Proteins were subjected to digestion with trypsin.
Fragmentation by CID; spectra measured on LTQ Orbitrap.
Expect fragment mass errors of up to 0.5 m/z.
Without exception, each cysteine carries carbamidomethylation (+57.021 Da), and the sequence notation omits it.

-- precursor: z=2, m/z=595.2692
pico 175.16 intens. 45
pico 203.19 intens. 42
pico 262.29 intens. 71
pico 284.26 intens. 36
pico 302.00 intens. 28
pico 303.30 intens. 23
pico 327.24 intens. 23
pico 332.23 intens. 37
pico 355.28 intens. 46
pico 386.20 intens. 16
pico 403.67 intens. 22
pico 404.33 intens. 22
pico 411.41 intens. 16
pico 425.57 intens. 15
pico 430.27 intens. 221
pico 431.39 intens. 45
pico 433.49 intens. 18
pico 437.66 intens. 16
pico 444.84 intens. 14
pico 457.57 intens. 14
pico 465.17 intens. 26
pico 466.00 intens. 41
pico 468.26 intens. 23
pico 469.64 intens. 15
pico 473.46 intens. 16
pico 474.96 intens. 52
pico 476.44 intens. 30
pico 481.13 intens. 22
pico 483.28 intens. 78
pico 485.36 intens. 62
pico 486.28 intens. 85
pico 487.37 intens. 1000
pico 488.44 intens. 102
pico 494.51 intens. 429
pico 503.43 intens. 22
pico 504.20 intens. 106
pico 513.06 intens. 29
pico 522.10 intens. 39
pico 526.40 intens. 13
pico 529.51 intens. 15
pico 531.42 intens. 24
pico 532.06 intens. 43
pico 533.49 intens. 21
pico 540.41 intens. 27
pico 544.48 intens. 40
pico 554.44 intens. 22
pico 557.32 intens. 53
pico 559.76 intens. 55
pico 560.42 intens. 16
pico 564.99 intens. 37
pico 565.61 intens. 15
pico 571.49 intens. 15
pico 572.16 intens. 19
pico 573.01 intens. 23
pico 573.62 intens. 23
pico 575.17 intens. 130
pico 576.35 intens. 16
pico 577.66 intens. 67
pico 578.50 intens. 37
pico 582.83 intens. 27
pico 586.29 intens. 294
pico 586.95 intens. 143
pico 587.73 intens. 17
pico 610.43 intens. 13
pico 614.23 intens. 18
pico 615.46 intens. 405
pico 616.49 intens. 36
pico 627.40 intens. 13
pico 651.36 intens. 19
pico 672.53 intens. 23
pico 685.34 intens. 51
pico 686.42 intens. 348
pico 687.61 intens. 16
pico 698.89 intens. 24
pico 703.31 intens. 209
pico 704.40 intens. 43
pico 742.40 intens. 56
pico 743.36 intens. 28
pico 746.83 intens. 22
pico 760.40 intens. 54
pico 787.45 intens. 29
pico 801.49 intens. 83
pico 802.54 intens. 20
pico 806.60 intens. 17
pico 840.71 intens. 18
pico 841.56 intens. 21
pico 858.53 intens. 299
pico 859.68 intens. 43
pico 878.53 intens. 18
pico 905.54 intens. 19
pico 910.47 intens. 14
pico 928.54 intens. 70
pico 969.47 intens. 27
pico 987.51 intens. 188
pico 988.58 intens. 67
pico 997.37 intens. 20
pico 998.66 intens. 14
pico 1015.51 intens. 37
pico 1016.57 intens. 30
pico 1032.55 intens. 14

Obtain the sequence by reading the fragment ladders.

The precursor has m/z 595.2692 and charge 2+, which gives a neutral mass of 1188.524 Da.

The y series goes from the C-terminus, and its starting value is water plus a proton (19.018):
y2 262.29: +243.27 = a mass that would fit D + K/Q, or E + N, or G + W, or R + S
y4 430.27: +167.98 = a mass that would fit A + P
y5 487.37: +57.10 = G
y6 615.46: +128.09 = K/Q
y7 686.42: +70.96 = A
y8 801.49: +115.07 = D
y9 858.53: +57.04 = G
y10 987.51: +128.98 = E
From: last y ion; to: whole peptide (MH+); difference: 202.02 = a mass that would fit A + M, or D + S, or T + T

b ladder, read from the N-terminal end, beginning with a proton (1.007):
b2 203.19: +202.18 = a mass that would fit A + M, or D + S, or T + T
b3 332.23: +129.04 = E
b5 504.20: +171.97 = a mass that would fit A + T, or D + G
b6 575.17: +70.97 = A
b7 703.31: +128.14 = K/Q
b8 760.40: +57.09 = G
b10 928.54: +168.14 = a mass that would fit A + P
b11 1015.51: +86.97 = S
MH+ less water exceeds the last b ion by 156.01, corresponding to R

Combined: <202.18>EGDA(K/Q)G<168.14>SR. These steps give only the mass of each gap.

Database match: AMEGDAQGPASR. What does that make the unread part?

Gap 202.18 -> AM (202.078)
Gap 168.14 -> PA (168.090)
Whole peptide: calculated 1188.519 Da, measured 1188.524.

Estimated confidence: very strong
Explained peaks: 487.37 (y5), 494.51 (y10²⁺), 615.46 (y6), 686.42 (y7), 858.53 (y9), 586.29 (precursor-H2O²⁺), 430.27 (y4), 703.31 (b7), 987.51 (y10), 575.17 (b6), 504.20 (b5), 488.44 (y5+i), 486.28 (b5-H2O), 801.49 (y8), 262.29 (y2), 928.54 (b10), 988.58 (y10+i), 742.40 (b8-H2O), 760.40 (b8), 557.32 (b6-H2O), 685.34 (b7-H2O), 431.39 (y4+i), 859.68 (y9+i), 704.40 (b7+i), 203.19 (b2), 1015.51 (b11), 332.23 (b3), 616.49 (y6+i), 1016.57 (b11+i), 969.47 (y10-H2O), 841.56 (y9-NH3), 802.54 (y8+i), 576.35 (b6+i), 687.61 (y7+i)